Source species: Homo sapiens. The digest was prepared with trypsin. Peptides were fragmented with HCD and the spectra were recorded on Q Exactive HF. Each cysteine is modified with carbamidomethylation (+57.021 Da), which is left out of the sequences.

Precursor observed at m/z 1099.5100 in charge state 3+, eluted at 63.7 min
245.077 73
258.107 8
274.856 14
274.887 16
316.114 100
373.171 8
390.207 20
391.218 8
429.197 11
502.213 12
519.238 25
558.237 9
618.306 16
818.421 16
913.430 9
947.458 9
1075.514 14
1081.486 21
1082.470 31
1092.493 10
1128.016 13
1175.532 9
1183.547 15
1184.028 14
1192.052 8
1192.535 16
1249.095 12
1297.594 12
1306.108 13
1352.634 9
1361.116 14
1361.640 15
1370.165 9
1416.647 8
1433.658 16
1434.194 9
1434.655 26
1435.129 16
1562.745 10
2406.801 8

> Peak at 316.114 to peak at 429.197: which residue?
gap=113.083; residue=leucine or isoleucine (L/I); residue mass=113.084

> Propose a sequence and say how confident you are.
  DEALEQNIQ[+0.9840]ALEENHQTQEQESLVQEDK	0.85
  DEALEQN[+0.9840]IQALEENHQTQEQESLVQEDK	0.10
Localization is not certain.

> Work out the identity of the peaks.
ion	m/z
b2	245.077
internal EQ	258.107
b3	316.114
y3-H2O	373.171
b4	429.197
y4-NH3	502.213
y4	519.238
b5	558.237
y5	618.306
y7	818.421
b8	913.430
y8	947.458
y9	1075.514
y18(2+)	1092.493
y19(2+)	1128.016
b20(2+)	1175.532
y20-H2O(2+)	1183.547
y20-NH3(2+)	1184.028
y20(2+)	1192.535
y21(2+)	1249.095
y22-NH3(2+)	1297.594
y22(2+)	1306.108
y23-H2O(2+)	1361.116
y23-NH3(2+)	1361.640
y23(2+)	1370.165
y12-NH3	1416.647
y12	1433.658
y24(2+)	1434.655

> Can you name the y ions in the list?
y4, y5, y7, y8, y9, y12, y18, y19, y20, y21, y22, y23 and y24.

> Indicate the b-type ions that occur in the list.
b2, b3, b4, b5, b8 and b20.

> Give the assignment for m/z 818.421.
The peak at m/z 818.421 belongs to y7, i.e. the last 7 residues (SLVQEDK), charge 1+.

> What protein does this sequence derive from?
Microtubule-associated protein 1A (MAP1A, P78559), residues 1562 to 1589.